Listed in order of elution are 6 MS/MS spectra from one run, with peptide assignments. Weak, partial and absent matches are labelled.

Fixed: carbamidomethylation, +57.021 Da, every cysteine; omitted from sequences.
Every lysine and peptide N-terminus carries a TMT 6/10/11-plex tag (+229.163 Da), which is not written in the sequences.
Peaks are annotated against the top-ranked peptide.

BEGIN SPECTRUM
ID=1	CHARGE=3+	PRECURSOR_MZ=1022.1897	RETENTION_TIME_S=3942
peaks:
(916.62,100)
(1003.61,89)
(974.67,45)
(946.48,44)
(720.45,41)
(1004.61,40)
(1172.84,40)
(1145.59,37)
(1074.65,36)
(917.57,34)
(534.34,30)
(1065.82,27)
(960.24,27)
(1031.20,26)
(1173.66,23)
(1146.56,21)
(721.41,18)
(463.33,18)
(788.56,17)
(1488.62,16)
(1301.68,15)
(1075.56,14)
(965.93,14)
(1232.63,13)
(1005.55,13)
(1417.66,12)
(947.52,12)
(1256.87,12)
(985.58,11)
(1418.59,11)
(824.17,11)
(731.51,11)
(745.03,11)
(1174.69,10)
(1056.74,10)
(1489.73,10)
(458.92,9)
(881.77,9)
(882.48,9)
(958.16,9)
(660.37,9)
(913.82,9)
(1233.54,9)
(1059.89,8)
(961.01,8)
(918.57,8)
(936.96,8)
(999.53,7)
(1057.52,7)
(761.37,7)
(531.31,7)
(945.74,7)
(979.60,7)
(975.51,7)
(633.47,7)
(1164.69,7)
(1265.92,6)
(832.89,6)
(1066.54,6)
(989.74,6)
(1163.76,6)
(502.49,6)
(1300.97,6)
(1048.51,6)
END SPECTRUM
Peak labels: y2 +SK at 463.33, y3 +A at 534.34, y4 +V at 633.47, y5 +S at 720.45, y7 +PV at 916.62, y7²⁺ at 458.92, y8 +S at 1003.61, y8²⁺ at 502.49, y11 +QGL at 1301.68, y12²⁺ +C at 731.51, y13²⁺ +N at 788.56, y14²⁺ +A at 824.17, y17²⁺ +SGQ at 960.24, y19²⁺ +AQ at 1059.89, b3 +ATE at 531.31, b4 +E at 660.37, b5 +T at 761.37, b7 +GQ at 946.48, b9 +AQ at 1145.59, b10 +S at 1232.63, b12 +GQ at 1417.66, b13 +A at 1488.62, b13²⁺ at 745.03, b15²⁺ +NC at 881.77, b17²⁺ +QG at 974.67, b18²⁺ +L at 1031.20, b19²⁺ +S at 1074.65, b21²⁺ +PV at 1172.84, y8-H2O at 985.58, b8-H2O at 999.53, b16-H2O²⁺ at 936.96, b21-H2O²⁺ at 1163.76, y5 13C at 721.41, y7 13C at 917.57, b7 13C at 947.52, y8 13C at 1004.61, b9 13C at 1146.56, b10 13C at 1233.54, b12 13C at 1418.59, b13 13C at 1489.73
Ranking:
* ATEETGQAQSGQANCQGLSPVSVASK at M+1 (99%)
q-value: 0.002 | Taxon: Homo sapiens | Order not fixed by the main ion series: A1-E3, G6-Q7, A8-Q9, G11-Q12, Q16-G17, P20-V21, S25-K26

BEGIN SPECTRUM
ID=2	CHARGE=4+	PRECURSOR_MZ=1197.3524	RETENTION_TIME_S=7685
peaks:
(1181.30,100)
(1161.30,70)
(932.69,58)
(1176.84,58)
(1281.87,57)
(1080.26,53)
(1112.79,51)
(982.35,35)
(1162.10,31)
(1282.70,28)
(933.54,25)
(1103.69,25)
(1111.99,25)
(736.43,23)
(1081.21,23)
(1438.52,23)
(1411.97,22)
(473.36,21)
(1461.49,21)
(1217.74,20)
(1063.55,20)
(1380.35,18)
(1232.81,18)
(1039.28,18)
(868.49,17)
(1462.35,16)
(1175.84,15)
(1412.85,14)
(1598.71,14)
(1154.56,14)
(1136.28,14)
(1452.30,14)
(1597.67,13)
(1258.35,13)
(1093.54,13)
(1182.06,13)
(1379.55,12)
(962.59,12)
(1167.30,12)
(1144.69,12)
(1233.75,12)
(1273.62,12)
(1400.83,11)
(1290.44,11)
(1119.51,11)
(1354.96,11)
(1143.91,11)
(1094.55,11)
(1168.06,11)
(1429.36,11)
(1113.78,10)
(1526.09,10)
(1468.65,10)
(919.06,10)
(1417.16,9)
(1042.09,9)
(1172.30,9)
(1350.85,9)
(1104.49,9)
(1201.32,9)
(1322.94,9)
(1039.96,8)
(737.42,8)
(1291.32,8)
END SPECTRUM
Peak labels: y2 +PK at 473.36, y17²⁺ at 1232.81, y18²⁺ +D at 1290.44, y19²⁺ +E at 1354.96, y20²⁺ +N at 1411.97, y21²⁺ +V at 1461.49, y22²⁺ +E at 1526.09, b4 at 736.43, b6 +PE at 962.59, b7 +M at 1093.54, b10 +VFE at 1468.65, b11 +E at 1597.67, b13²⁺ +HE at 932.69, b14²⁺ +V at 982.35, b15²⁺ +N at 1039.28, b16²⁺ +E at 1103.69, b17²⁺ +D at 1161.30, b18²⁺ +I at 1217.74, b19²⁺ +Q at 1281.87, y23³⁺ or y14²⁺ at 1063.55, b4 13C at 737.42, b7 13C at 1094.55, b11 13C at 1598.71
Ranking:
* YITEPEMVFEEHEVNEDIQPM[Oxidation]TAFESEKEIELPK at M+2 (85%)
* something unlisted (15%)
Taxon: Homo sapiens | Order not fixed by the main ion series: Y1-E4, P5-E6, V8-E10, P20-L32, P33-K34

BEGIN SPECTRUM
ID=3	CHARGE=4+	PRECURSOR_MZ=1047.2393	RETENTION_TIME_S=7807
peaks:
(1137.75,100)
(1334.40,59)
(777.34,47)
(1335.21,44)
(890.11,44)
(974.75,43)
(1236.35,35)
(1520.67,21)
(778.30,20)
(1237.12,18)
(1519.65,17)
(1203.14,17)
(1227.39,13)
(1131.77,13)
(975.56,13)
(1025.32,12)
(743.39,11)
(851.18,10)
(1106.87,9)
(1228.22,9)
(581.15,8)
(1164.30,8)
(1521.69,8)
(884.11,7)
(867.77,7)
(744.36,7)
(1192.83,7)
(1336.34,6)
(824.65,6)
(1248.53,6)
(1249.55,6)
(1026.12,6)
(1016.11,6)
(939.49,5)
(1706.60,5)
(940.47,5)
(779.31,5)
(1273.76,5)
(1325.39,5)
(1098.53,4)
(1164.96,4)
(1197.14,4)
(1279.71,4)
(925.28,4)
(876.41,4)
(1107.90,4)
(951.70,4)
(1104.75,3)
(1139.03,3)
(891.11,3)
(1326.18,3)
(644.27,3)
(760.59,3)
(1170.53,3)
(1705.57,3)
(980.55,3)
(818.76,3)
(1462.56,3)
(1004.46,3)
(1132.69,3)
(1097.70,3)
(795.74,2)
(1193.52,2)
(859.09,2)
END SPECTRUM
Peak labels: y5 at 581.15, y7 +PV at 777.34, y8 +V at 876.41, y9 +Q at 1004.46, y11 +PF at 1248.53, y14 +PSS at 1519.65, b15²⁺ at 974.75, b16²⁺ +T at 1025.32, b17²⁺ +Y at 1106.87, b18²⁺ +D at 1164.30, b19²⁺ +G at 1192.83, b20²⁺ +S at 1236.35, b22²⁺ +PV at 1334.40, b29²⁺ at 1705.57, y7 13C at 778.30, y11 13C at 1249.55
Ranking:
* VEYTPYEEGLHSVDVTYDGSPVPSSPFQVPVTEGCD (90%)
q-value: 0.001 | Taxon: Homo sapiens | Order not fixed by the main ion series: V1-V15, P21-V22, P23-S25, P26-F27, P30-V31, T32-D36

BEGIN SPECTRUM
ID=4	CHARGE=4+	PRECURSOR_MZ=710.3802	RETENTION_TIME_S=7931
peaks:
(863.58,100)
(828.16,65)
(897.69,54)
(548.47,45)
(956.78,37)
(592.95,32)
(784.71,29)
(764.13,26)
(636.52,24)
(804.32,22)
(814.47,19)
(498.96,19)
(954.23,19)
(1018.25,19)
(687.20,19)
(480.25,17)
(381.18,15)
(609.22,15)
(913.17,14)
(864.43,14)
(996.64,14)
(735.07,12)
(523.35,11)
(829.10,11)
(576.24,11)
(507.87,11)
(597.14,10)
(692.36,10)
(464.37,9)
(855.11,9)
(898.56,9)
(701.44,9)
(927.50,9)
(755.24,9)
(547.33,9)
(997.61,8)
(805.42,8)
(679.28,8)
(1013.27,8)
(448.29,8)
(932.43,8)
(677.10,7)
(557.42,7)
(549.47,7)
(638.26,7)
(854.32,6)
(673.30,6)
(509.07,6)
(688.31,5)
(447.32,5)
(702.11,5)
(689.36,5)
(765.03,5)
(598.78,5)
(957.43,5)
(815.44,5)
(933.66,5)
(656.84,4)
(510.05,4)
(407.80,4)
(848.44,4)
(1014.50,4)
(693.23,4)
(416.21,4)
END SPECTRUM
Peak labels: y3 +HPY at 416.21, y4 +C at 576.24, y6 +VE at 804.32, y7 +Q at 932.43, y11²⁺ at 656.84, y12²⁺ +R at 735.07, y13²⁺ +V at 784.71, y14²⁺ +S at 828.16, y15²⁺ +A at 863.58, y16²⁺ +V at 913.17, y16³⁺ at 609.22, y17²⁺ +S at 956.78, y18²⁺ +L at 1013.27, b4 at 701.44, b5 +I at 814.47, b6 +L at 927.50, b9²⁺ +SVA at 592.95, b12²⁺ +SVR at 764.13, b15²⁺ +PAV at 897.69, b16²⁺ +L at 954.23, b17²⁺ +Q at 1018.25, y5-H2O at 687.20, b7-H2O at 996.64, y8²⁺ or y13³⁺ at 523.35, y5-H2O 13C at 688.31, y6 13C at 805.42, b5 13C at 815.44, b7-H2O 13C at 997.61
Ranking:
* QIDDILSVASVRPAVLQVECHPY (99%)
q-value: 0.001 | Taxon: Homo sapiens | Order not fixed by the main ion series: Q1-D4, P13-V15, V18-E19, H21-Y23

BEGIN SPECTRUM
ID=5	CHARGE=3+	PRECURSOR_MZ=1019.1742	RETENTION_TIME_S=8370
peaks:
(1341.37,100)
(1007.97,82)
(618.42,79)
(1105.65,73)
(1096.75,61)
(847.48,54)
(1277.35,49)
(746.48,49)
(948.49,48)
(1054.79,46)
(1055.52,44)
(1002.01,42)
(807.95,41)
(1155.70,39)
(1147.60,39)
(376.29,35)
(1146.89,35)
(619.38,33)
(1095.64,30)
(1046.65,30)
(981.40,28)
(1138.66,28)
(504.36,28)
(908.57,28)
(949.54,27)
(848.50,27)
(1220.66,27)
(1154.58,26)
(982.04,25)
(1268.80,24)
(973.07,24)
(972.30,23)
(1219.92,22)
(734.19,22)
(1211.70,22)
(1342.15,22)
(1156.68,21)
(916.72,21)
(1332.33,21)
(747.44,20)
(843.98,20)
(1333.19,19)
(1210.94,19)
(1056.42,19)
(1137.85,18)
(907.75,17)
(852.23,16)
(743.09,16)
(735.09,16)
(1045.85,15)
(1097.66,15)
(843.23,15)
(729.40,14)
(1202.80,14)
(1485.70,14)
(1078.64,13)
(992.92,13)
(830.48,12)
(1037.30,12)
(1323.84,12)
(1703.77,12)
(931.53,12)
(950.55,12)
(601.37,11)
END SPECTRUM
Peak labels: y1 +K at 376.29, y2 +Q at 504.36, y3 +N at 618.42, y4 +Q at 746.48, y5 +T at 847.48, y6 +T at 948.49, y7 +F at 1095.64, b6 at 908.57, b7 +F at 1055.52, b8 +V at 1154.58, b11²⁺ +DNT at 743.09, b13²⁺ +FA at 852.23, b14²⁺ +E at 916.72, b15²⁺ +E at 981.40, b16²⁺ +F at 1054.79, b18²⁺ +TT at 1155.70, b19²⁺ +Q at 1219.92, y3-NH3 at 601.37, y4-NH3 at 729.40, y5-NH3 at 830.48, y6-NH3 at 931.53, y7-NH3 at 1078.64, y3 13C at 619.38, y4 13C at 747.44, y5 13C at 848.50, y6 13C at 949.54, b7 13C at 1056.42
Ranking:
* SLNW[Trp->Kynurenin]SSFVDNTFAEEFTTQNQK (80%)
* something unlisted (20%)

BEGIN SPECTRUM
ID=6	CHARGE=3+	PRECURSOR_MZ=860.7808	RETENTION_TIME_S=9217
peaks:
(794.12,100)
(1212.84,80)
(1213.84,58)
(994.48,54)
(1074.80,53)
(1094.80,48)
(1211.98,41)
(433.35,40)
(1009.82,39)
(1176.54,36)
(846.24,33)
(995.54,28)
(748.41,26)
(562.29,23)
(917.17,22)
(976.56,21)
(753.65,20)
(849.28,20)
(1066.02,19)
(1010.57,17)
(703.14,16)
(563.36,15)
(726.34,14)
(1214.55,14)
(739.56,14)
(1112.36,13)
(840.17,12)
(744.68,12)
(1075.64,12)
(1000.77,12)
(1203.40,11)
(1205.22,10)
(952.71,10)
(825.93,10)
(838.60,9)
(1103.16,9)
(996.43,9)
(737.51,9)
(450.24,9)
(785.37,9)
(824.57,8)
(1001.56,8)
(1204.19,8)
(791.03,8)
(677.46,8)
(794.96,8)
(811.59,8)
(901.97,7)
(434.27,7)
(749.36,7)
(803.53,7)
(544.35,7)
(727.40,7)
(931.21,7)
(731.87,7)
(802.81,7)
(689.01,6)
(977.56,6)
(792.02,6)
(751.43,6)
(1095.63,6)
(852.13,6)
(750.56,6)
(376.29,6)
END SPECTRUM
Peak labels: -
Ranking: unknown

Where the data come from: The sample analysed here came from Homo sapiens. Sample conditions: fraction: 18. Digested with trypsin. These are CID spectra acquired on Orbitrap Fusion Lumos. Fragment masses are of low resolution, good to about 0.5 m/z.